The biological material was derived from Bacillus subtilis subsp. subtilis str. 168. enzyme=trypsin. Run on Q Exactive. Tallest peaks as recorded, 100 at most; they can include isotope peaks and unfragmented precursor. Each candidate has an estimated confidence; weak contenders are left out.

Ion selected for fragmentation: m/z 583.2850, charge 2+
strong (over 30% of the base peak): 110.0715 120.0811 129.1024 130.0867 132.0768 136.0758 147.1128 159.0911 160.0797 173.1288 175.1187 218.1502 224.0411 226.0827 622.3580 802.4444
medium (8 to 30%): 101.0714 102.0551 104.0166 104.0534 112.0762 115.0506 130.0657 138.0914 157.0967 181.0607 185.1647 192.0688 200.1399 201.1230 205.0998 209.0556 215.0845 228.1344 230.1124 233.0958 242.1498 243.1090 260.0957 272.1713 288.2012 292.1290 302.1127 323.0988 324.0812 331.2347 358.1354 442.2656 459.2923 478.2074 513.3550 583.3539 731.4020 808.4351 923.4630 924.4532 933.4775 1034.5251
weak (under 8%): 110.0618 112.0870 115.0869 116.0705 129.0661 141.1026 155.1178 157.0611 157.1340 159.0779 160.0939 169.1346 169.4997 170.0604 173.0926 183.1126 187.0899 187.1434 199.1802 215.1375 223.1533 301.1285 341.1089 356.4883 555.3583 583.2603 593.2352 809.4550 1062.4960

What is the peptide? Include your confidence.
NQDWYQLAK [very high, 99%]

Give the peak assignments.
  147.11 y1
  129.10 y1-H2O
  136.08 imm. Y
  622.36 y5
  130.09 y1-NH3
  226.08 b2-NH3
  159.09 imm. W
  218.15 y2
  923.46 y7
  243.11 b2
  331.23 y3
  201.12 y2-NH3
  808.44 y6
  442.27 y4-NH3
  200.14 y2-H2O
  101.07 imm. Q
  358.14 b3
  459.29 y4
  478.21 internal WYQ
  160.09 imm. W isotope
  593.24 internal QDWY
  341.11 b3-NH3

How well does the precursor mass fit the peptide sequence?
From the calculated m/z, 583.2855, an error of -0.8 ppm follows.